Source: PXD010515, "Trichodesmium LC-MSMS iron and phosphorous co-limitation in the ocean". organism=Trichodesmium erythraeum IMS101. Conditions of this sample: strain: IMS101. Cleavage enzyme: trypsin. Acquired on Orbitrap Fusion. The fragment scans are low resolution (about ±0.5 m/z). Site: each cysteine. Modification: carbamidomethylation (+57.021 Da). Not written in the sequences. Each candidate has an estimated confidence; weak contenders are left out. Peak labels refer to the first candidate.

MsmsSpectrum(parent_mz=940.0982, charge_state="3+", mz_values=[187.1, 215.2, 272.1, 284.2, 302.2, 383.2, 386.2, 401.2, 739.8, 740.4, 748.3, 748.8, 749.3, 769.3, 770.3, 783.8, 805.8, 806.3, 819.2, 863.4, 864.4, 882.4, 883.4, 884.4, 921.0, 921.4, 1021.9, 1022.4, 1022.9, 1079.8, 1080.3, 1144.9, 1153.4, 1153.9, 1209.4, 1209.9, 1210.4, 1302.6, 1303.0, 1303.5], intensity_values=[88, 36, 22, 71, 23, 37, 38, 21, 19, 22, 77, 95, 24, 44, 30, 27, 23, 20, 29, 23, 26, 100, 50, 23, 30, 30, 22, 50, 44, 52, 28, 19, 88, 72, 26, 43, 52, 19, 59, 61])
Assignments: a2 187.1, b2 215.2, y2 272.1, b3-H2O 284.2, b3 302.2, b4-H2O 383.2, y3 386.2, b4 401.2, y13-NH3^2 or y13-H2O^2 739.8, y13^2 748.8, y7 769.3, y14^2 805.8, b8 or y15^2 863.4, y8-H2O 864.4, y8 882.4, y8+i 883.4, y16^2 921.0, y18^2 1022.4, y19^2 1079.8, y20^2 1153.4, y21^2 1209.9, y23^2 1303.0
Sequence: TISVIFDSDDDDQRDVDLPNGDNPR
Probability correct: 99%
Monoisotopic mass: 2817.2689 Da
Share of listed intensity explained: 62%
Cleavages seen: 13 of 24
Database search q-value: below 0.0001
Species: Trichodesmium erythraeum